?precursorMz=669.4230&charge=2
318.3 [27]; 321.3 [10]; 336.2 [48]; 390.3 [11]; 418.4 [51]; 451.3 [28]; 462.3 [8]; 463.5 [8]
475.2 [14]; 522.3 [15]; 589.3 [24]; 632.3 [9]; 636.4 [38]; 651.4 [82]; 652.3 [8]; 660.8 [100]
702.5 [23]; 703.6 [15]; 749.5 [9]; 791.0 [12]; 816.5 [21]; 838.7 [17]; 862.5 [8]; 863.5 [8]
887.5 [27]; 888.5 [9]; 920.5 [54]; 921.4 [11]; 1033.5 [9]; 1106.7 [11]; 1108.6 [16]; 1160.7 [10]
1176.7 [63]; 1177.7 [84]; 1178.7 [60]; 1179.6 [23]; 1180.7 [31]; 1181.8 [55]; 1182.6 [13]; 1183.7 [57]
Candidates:
* [TMTpro]-LGNINAK[TMTpro] [99%]
Modified residues: a TMTpro tag on the N-terminus and a TMTpro tag on K7
Calculated mass: 1336.8324 Da
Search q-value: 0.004
Neutral mass: 1336.831 Da
Peak labels:
318.3 [27] = none; 321.3 [10] = none; 336.2 [48] = none; 390.3 [11] = a1; 418.4 [51] = b1; 451.3 [28] = y1; 462.3 [8] = none; 463.5 [8] = none
475.2 [14] = b2; 522.3 [15] = y2; 589.3 [24] = b3; 632.3 [9] = none; 636.4 [38] = y3; 651.4 [82] = none; 652.3 [8] = none; 660.8 [100] = precursor-18^2
702.5 [23] = b4; 703.6 [15] = none; 749.5 [9] = y4; 791.0 [12] = none; 816.5 [21] = b5; 838.7 [17] = none; 862.5 [8] = none; 863.5 [8] = none
887.5 [27] = b6; 888.5 [9] = b6+i; 920.5 [54] = y6; 921.4 [11] = y6+i; 1033.5 [9] = none; 1106.7 [11] = none; 1108.6 [16] = none; 1160.7 [10] = none
1176.7 [63] = none; 1177.7 [84] = none; 1178.7 [60] = none; 1179.6 [23] = none; 1180.7 [31] = none; 1181.8 [55] = none; 1182.6 [13] = none; 1183.7 [57] = none

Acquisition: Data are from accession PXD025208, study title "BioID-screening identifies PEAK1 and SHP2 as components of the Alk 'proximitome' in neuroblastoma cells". Species of origin: Homo sapiens. Sample details: strain: neuroblastoma cell line expressing inducible ALK-BirA*; material: cells; extract: streptavidin pull-down of biotinylated proteins. The proteins were cleaved with trypsin. Fragmentation: CID; instrument: Orbitrap Fusion Lumos. Fragment masses are of low resolution, good to about 0.5 m/z.